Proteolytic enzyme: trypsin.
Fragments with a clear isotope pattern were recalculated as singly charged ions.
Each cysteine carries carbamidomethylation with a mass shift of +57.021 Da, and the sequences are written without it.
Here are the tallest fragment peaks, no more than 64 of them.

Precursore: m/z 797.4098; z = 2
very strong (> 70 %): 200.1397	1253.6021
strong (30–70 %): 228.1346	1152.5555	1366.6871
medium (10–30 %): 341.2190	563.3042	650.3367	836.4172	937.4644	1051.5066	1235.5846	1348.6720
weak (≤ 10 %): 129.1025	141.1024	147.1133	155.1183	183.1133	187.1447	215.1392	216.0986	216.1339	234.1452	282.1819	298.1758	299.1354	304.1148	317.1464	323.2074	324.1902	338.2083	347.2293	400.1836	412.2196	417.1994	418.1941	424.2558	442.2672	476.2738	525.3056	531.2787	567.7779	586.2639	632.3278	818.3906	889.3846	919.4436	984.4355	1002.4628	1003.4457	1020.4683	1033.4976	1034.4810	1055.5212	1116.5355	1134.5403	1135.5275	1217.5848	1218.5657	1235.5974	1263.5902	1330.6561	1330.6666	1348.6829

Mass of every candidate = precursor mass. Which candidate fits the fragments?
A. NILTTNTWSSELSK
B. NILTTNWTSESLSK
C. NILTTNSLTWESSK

Answer: A
A count of matched b and y ions gives 15 for A, 13 for B and 10 for C.

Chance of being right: 99%
Interpreted peaks: a2 (200.14), y11 (1253.60), y12 (1366.69), b2 (228.13), y10 (1152.56), y6 (650.34), y9 (1051.51), y7 (836.42), b3 (341.22), y8 (937.46), y12-H2O (1348.67), y11-H2O (1235.58), y5 (563.30), y10-H2O (1134.54), y2 (234.15), y3 (347.23), y9-NH3 (1034.48), int. LT (215.14), y4 (476.27), int. TN (216.10), b4 (442.27), y9-H2O (1033.50), b3-H2O (323.21), int. TTNT (418.19), int. LT-CO (187.14), b4-H2O (424.26), int. TTN (317.15), y10-NH3 (1135.53), b5-H2O (525.31), y1 (147.11), int. SSEL (417.20), y1-H2O (129.10), b3-NH3 (324.19), y2-H2O (216.13), y10-H2O²⁺ (567.78), int. TTN-H2O (299.14), y6-H2O (632.33), int. SSE (304.11)